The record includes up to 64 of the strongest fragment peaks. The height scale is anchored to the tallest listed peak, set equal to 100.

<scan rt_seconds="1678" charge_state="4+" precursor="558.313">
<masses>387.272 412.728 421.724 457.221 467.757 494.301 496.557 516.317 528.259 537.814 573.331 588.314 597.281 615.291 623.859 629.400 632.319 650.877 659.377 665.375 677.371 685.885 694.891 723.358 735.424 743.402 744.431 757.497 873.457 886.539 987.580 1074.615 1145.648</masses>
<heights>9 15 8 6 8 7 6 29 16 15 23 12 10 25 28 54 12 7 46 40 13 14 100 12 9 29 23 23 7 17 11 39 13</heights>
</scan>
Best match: HVYGASKVAATASTEKLELVR
Reliability: 0.99
Source protein: NADPH-dependent alkenal/one oxidoreductase, chloroplastic (AOR, Q9ZUC1) | Species: Arabidopsis thaliana | Order not shown by the fragments: H1-V2, Y3-G4, L19-R21
Annotated peaks: y3 387.272; b8-H2O++ 412.728; b8++ 421.724; b4 457.221; y8++ 494.301; y4 516.317; b5 528.259; y9++ 537.814; y10++ 573.331; b6-H2O 597.281; b6 615.291; y11++ 623.859; y5 629.400; y12++ 659.377; y19+++ 665.375; y13-H2O++ 685.885; y13++ 694.891; y14-H2O++ 735.424; y14++ 744.431; y6 757.497; y7 886.539; y8 987.580; y9 1074.615; y10 1145.648

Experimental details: Biological source: Arabidopsis thaliana. The sample: strain: Col-0; time: 2.5 weeks growth; medium: soil, 16 hour photoperiod. The digesting enzyme was trypsin. The mass spectrometer used for acquisition was Q Exactive.